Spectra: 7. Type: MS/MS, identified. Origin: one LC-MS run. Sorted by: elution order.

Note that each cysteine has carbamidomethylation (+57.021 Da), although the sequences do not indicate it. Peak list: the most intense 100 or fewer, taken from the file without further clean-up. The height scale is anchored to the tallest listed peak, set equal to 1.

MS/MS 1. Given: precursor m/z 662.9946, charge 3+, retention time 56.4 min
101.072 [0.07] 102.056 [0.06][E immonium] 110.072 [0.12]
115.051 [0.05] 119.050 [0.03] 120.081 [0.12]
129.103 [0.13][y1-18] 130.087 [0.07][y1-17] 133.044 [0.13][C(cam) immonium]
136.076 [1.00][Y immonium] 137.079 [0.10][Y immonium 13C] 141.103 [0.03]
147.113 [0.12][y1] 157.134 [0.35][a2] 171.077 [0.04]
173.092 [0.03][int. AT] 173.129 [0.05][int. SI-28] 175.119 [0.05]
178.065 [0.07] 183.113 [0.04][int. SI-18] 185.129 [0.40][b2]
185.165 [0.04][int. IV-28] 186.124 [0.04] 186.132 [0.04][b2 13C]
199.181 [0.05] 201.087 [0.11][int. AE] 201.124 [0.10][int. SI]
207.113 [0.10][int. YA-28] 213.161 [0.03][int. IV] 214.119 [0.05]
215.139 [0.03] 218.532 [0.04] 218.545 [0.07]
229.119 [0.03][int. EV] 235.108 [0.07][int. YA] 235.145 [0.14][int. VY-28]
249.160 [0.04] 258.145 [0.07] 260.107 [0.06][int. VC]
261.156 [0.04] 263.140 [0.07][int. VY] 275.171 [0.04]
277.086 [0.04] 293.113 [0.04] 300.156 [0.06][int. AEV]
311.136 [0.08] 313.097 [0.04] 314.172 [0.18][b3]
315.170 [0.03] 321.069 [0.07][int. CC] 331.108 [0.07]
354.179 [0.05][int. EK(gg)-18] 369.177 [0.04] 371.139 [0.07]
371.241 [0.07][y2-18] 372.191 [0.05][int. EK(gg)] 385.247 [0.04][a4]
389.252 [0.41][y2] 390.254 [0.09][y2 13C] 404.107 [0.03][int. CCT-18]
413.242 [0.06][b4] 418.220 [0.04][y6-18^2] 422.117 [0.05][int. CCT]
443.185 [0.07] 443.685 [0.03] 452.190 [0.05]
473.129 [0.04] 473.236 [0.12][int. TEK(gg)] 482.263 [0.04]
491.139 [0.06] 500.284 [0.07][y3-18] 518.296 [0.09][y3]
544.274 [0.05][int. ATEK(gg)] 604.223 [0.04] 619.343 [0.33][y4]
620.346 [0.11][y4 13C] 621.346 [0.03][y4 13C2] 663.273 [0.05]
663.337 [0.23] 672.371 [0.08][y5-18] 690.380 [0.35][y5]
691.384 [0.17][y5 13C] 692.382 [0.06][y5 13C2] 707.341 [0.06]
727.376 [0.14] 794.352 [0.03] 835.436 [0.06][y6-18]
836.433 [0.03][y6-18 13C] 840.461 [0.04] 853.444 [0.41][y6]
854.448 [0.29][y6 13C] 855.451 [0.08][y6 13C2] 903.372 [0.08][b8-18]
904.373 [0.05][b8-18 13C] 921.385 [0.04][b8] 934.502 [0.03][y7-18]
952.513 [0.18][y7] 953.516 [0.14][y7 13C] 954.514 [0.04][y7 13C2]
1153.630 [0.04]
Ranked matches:
* LAEVCCTSIVYATEK(gg)K as its M+1 isotope | 85%
* IAEVCCTSIVYATEK(gg)K as its M+1 isotope | 15%
Mods: a diglycine remnant of ubiquitin on K15
Explained intensity: 76%

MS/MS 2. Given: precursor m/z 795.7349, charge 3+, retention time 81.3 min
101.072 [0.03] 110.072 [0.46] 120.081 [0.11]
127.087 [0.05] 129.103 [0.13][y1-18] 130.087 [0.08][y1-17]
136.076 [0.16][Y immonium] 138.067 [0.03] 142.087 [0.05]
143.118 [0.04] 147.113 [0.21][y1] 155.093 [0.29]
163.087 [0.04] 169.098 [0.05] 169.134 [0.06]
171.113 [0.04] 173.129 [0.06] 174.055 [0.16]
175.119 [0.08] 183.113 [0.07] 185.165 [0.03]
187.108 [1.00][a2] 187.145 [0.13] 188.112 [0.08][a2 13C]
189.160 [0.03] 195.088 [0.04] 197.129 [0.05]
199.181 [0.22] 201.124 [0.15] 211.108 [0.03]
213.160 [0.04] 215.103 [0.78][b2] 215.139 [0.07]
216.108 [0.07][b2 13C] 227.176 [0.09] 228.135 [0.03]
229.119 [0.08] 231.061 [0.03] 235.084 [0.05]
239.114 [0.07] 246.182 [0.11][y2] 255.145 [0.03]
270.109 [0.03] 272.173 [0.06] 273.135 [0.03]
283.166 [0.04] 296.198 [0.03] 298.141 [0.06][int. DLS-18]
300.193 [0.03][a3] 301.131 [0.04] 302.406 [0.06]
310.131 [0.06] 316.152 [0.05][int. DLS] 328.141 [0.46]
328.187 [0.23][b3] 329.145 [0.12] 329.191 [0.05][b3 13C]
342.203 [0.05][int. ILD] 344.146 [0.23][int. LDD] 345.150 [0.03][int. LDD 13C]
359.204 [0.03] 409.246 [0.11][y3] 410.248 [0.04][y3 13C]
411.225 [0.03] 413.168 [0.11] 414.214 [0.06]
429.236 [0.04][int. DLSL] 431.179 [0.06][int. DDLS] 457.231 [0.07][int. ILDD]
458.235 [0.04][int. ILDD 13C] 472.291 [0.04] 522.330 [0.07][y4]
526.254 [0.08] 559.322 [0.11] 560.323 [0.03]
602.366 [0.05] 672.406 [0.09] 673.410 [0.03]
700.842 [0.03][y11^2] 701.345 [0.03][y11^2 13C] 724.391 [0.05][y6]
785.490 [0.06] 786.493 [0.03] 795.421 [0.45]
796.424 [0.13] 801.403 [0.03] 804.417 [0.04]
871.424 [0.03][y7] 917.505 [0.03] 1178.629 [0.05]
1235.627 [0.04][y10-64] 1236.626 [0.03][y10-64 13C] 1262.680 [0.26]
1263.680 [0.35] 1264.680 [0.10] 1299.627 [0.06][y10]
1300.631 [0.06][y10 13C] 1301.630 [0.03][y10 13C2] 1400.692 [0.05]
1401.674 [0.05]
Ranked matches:
* DVILDDLSLTGEK(gg)M(ox)SDIYVK as its M+1 isotope | 99%
Mods: a diglycine remnant of ubiquitin on K13 and oxidation on M14
Explained intensity: 41%
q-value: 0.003

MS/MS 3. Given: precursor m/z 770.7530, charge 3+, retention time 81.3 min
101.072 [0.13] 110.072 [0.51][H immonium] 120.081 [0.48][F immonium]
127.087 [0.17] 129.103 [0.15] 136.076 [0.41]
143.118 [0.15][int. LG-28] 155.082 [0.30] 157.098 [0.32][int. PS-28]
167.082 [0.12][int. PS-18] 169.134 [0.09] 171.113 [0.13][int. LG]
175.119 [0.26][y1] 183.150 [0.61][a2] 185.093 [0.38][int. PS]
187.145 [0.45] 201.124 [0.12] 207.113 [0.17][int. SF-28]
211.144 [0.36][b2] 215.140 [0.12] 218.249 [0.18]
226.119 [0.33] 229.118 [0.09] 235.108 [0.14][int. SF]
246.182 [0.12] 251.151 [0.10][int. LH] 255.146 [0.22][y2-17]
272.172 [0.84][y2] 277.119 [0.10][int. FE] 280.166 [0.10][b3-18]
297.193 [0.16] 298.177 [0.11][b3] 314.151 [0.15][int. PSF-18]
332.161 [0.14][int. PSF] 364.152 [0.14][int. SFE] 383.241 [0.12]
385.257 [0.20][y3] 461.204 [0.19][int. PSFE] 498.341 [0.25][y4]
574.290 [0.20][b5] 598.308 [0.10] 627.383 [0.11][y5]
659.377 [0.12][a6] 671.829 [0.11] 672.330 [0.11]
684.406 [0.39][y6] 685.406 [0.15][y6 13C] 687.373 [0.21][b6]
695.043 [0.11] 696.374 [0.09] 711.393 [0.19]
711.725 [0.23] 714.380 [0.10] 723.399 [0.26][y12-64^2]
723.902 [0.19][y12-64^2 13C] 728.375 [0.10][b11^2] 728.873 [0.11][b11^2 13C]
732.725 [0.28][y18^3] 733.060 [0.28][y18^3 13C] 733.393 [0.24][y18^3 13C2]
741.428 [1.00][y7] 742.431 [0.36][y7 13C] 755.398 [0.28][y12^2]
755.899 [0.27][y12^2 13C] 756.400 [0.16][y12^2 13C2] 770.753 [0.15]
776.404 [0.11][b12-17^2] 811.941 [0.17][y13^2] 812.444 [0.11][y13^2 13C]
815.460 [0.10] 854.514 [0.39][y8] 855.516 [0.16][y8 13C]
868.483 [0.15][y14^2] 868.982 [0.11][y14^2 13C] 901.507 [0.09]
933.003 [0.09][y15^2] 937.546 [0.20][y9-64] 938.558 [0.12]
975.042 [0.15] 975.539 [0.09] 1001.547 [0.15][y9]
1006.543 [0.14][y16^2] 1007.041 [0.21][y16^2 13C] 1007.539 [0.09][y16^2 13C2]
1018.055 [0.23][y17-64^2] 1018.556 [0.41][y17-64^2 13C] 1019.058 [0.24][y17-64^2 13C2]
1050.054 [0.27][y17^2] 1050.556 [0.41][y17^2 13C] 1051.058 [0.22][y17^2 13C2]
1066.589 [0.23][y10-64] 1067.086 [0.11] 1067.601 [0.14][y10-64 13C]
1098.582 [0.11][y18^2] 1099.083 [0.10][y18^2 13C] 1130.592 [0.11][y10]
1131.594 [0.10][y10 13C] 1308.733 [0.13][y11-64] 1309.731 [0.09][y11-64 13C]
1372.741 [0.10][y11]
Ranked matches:
* LPSFELLHK(gg)EM(ox)LGGEIIPR as its M+1 isotope | 99%
Mods: a diglycine remnant of ubiquitin on K9 and oxidation on M11
Explained intensity: 77%
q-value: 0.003

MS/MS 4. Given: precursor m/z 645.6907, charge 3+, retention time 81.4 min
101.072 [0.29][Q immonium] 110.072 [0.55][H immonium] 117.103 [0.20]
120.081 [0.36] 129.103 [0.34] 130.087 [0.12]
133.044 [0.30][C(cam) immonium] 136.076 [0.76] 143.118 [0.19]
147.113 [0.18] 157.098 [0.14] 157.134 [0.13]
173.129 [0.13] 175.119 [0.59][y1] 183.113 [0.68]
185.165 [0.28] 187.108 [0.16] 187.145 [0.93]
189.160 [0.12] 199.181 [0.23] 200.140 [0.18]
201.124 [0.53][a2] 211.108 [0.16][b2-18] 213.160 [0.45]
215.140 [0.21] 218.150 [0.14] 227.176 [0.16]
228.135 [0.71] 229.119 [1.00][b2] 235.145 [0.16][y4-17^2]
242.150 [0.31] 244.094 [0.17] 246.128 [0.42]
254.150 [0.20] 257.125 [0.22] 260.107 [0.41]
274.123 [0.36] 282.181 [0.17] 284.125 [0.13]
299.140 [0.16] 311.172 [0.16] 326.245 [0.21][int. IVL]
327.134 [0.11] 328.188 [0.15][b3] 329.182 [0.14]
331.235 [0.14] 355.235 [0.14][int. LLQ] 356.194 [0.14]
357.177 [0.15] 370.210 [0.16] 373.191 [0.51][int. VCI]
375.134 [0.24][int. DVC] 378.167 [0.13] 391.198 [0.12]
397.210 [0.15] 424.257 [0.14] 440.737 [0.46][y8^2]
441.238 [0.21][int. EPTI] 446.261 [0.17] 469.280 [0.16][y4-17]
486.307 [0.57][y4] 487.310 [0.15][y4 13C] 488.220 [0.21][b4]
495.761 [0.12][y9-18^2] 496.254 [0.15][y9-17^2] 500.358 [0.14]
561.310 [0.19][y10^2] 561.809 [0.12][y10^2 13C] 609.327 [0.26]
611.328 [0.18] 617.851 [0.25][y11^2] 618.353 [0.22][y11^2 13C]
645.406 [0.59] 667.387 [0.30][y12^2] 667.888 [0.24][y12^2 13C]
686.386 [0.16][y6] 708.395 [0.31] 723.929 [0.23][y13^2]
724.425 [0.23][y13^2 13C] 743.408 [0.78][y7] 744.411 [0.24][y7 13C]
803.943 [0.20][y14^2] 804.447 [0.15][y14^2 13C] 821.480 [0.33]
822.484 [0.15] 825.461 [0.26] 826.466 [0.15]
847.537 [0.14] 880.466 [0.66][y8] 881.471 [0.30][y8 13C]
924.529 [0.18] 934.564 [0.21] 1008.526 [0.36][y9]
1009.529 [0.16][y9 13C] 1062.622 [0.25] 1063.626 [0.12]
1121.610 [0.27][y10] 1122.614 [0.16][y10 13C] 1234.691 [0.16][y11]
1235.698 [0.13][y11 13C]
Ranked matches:
* IDVCIVLLQHGAEPTIR as its M+1 isotope | 99%
Mods: only the fixed ones
Explained intensity: 46%
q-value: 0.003

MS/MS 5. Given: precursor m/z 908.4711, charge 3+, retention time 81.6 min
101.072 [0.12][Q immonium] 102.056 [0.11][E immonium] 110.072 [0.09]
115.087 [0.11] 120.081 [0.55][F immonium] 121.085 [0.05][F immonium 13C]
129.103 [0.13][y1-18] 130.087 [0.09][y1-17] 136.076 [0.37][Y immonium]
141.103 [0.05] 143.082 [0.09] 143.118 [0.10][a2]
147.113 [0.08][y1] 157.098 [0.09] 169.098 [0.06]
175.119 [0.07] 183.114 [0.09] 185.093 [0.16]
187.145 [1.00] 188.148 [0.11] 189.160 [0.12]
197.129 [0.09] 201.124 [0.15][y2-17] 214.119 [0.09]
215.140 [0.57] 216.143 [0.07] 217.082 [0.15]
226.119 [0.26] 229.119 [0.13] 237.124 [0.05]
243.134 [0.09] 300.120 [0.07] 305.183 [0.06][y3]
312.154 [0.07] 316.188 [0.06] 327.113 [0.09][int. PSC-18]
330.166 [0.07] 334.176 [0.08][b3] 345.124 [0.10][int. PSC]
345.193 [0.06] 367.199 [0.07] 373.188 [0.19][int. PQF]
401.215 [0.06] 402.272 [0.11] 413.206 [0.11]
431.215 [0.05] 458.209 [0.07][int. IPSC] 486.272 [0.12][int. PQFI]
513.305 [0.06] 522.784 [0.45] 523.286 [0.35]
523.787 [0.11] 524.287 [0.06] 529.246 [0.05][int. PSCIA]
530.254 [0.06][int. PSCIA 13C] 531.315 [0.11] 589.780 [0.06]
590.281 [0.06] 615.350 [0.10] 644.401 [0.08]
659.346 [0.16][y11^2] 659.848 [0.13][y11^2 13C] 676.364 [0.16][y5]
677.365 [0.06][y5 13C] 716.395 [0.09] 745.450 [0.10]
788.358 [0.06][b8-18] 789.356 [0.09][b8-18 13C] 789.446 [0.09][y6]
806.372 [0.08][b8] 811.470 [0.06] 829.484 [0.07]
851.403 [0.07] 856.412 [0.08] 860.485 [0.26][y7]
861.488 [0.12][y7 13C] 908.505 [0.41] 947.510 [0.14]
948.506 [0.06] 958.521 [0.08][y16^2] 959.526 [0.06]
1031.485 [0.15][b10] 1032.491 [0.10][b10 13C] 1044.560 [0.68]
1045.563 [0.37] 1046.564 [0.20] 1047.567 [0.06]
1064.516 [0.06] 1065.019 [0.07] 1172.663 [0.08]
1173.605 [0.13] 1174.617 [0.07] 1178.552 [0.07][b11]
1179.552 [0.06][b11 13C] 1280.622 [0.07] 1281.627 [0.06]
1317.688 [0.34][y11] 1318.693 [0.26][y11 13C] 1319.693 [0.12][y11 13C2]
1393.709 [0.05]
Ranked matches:
* LGYAGNTEPQFIIPSCIAIK(gg)ESAK as its M+2 isotope | 98%
Mods: a diglycine remnant of ubiquitin on K20
Explained intensity: 36%

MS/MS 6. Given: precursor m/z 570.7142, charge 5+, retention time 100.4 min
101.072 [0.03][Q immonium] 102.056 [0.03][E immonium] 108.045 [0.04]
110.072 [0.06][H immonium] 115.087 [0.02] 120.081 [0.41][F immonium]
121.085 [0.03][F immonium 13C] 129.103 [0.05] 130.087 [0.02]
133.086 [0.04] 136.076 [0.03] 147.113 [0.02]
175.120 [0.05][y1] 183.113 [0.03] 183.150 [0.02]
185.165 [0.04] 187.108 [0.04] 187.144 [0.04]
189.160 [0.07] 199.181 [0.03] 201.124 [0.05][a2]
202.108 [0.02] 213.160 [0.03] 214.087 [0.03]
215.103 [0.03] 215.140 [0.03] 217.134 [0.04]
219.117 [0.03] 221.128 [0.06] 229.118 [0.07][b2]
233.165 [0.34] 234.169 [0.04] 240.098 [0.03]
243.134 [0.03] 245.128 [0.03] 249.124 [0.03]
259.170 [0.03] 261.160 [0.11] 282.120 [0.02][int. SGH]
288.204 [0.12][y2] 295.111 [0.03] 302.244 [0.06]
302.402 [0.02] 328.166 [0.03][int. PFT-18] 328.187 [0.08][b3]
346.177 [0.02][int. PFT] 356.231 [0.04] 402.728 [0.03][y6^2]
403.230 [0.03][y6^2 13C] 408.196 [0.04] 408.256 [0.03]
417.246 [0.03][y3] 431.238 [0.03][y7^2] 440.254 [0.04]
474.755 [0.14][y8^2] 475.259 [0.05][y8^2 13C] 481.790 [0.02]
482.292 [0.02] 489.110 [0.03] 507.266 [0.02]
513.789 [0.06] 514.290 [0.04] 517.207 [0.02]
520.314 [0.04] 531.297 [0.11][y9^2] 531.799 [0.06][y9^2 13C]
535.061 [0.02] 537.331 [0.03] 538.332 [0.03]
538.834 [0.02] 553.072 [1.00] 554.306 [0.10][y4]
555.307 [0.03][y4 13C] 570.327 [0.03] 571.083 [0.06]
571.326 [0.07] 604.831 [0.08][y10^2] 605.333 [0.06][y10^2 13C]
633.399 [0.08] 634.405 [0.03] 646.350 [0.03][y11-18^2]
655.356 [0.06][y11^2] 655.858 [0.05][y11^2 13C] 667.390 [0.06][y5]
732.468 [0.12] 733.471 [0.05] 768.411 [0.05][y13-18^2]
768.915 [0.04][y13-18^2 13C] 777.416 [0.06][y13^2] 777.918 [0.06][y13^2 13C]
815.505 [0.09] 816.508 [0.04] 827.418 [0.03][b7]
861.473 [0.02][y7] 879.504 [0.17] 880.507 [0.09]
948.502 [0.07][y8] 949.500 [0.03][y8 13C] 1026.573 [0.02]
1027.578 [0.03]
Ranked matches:
* LDVLEQELK(gg)LPFTFLSGHIHELR as its M+1 isotope | 99%
Mods: a diglycine remnant of ubiquitin on K9
Explained intensity: 37%
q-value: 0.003

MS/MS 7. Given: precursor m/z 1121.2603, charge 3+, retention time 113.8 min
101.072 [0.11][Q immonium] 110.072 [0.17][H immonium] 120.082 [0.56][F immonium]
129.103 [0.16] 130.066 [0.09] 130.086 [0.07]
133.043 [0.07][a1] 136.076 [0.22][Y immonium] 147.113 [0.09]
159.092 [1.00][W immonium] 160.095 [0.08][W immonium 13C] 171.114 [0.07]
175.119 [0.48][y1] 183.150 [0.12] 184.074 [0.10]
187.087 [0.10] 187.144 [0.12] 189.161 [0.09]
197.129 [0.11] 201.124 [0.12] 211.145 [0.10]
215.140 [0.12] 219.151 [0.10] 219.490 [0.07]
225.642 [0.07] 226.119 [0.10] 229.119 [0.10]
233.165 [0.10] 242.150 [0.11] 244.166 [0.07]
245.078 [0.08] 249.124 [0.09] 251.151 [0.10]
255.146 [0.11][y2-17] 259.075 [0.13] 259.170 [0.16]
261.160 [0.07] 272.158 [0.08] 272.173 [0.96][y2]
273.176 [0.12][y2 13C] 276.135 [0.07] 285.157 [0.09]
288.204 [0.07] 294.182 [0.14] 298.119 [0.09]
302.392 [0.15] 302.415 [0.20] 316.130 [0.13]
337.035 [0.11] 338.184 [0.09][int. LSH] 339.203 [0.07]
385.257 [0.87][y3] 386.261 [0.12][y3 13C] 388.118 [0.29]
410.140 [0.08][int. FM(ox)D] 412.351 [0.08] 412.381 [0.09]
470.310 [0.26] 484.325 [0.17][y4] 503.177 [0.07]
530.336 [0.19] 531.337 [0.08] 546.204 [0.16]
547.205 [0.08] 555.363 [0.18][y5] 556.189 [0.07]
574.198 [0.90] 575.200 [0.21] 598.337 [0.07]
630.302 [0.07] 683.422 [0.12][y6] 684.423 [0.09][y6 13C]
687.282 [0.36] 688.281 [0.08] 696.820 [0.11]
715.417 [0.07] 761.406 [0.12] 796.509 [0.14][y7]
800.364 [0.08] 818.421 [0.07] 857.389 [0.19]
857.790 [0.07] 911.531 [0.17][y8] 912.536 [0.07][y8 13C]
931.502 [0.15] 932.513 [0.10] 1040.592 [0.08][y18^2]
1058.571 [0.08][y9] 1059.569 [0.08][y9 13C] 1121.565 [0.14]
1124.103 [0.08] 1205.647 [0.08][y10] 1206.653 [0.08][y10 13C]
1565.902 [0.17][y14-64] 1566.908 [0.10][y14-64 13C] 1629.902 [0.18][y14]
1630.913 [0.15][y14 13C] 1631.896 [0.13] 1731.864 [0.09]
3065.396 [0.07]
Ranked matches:
* CVEWLLGLYFLSHIPITLFM(ox)DLQAVLPR as its M+1 isotope | 90%
Mods: oxidation on M20
Explained intensity: 45%
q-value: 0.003

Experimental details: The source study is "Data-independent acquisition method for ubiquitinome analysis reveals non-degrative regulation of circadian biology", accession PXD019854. The sample originates from Homo sapiens. The sample: strain: U2OS; material: cells; treatment: MG132 (proteasome inhibitor); dose: 10 µM; time: 4 h; medium: DMEM with 10% fetal bovine serum; extract: diGly (K-ε-GG) antibody enrichment; fraction: pool P2. Proteins were subjected to digestion with trypsin. Acquisition: HCD on Q Exactive.